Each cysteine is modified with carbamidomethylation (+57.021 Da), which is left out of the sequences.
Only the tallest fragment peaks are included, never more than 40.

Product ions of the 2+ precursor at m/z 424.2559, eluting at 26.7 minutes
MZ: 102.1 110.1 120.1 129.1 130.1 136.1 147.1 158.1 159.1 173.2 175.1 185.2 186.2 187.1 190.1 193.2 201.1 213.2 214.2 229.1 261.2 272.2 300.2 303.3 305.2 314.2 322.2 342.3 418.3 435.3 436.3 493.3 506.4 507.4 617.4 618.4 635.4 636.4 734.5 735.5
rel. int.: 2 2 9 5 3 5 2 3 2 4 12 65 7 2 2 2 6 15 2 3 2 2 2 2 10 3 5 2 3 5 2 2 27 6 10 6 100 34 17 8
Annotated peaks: imm F 120.1 | y1-NH3 158.1 | y1 175.1 | a2 185.2 | b2 213.2 | y2-NH3 305.2 | a3 314.2 | y2 322.2 | b3 342.3 | y3-NH3 418.3 | y3 435.3 | y4 506.4 | y4 isotope 507.4 | y5-H2O 617.4 | y5 635.4 | y5 isotope 636.4 | y6 734.5 | y6 isotope 735.5
Candidate: LVEALFR (99%)
PTMs: none; Chemical formula: C40H66N10O10; Intensity explained: 83%; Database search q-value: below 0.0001; From protein: Peptide chain release factor subunit 1 (prf1, A9A1E3); Position in protein: 288-294; Species: Nitrosopumilus maritimus

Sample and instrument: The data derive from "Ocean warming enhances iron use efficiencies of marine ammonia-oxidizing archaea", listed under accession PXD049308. The material is from Nitrosopumilus maritimus SCM1. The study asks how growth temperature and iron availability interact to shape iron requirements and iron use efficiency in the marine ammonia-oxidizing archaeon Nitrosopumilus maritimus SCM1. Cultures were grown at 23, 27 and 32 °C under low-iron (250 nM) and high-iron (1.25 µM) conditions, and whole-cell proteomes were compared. Recorded for this sample: strain: SCM1; material: whole cells; medium: trace metal clean medium with 1 mM ammonia. The digesting enzyme was trypsin. Recorded on Orbitrap Fusion. Expect fragment mass errors of up to 0.5 m/z.